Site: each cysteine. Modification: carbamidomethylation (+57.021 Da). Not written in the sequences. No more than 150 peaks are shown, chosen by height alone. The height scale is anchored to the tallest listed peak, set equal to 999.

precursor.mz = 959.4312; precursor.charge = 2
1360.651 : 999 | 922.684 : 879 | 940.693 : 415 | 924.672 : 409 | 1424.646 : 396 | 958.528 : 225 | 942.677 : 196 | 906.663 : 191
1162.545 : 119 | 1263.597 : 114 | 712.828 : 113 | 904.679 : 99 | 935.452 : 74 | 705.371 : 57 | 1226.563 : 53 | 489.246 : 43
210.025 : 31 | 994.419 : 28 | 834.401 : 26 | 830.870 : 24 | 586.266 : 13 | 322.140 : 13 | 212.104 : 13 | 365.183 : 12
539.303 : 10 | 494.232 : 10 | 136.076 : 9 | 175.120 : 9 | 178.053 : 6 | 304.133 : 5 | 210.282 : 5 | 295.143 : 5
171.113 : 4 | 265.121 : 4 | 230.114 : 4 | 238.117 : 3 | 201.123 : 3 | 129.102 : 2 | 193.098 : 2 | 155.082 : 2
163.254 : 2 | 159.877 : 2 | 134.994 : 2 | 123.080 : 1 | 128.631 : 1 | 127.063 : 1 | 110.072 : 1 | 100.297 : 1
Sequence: ATGYTPTGSM[+15.9949]TEAQW[+31.9898]LR [low, 40%]
Peak identities: 1360.651 [y12-CH4SO+]; 1424.646 [y12+]; 1162.545 [y10-CH4SO+]; 1263.597 [y11-CH4SO+]; 712.828 [y12++]; 935.452 [y7+]; 705.371 [y5+]; 1226.563 [y10+]; 489.246 [y3-NH3+]; 834.401 [y6+]; 212.104 [b3-H2O+]; 494.232 [b5+]; 136.076 [imm(Y)]; 175.120 [y1+]; 230.114 [b3+]; 155.082 [b2-H2O+]

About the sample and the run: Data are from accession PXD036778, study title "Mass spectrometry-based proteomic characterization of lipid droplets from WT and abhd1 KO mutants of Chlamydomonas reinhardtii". Sample organism: Chlamydomonas reinhardtii. The sample: material: isolated lipid droplets; treatment: nitrogen starvation; genotype: wild type. The peptides result from digestion with trypsin. Mass spectrometer used: Q Exactive HF.